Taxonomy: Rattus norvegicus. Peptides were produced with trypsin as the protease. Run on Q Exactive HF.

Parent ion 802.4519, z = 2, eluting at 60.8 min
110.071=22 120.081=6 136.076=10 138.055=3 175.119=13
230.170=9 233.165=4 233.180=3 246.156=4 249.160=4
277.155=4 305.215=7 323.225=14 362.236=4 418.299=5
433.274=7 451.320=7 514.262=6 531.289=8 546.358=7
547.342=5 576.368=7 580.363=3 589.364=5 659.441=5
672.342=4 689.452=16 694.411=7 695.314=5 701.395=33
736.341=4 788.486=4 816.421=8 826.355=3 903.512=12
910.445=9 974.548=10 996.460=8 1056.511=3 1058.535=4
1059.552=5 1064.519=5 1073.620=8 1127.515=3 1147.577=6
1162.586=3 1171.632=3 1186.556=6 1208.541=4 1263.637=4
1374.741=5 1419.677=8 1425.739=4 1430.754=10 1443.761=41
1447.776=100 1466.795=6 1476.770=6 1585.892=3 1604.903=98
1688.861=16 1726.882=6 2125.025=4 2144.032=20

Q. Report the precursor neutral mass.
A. 1602.889 Da; that is (m/z − 1.00728) times 2.

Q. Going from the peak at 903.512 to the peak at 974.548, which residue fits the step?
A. The match is alanine (A): gap 71.036, residue mass 71.037.

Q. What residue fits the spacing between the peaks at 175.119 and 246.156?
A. The step is 71.037; alanine (A) has residue mass 71.037 and matches it.

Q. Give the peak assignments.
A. y1 at 175.119 | y2 at 246.156 | y5 at 531.289 | y7 at 701.395 | y8 at 816.421 | y11 at 1171.632 | b1 at 362.236 | b2 at 433.274 | b3 at 546.358 | b4 at 659.441 | b5 at 788.486 | b6 at 903.512 | b7 at 974.548 | b8 at 1073.620 | y5-NH3 at 514.262 | intact tag at 305.215

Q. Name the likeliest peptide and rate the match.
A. [+304.2071]-GAILEDAVPSTAR
Certainty: 0.99
Competing matches: none found

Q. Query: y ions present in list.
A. y1, y2, y5, y7, y8 and y11.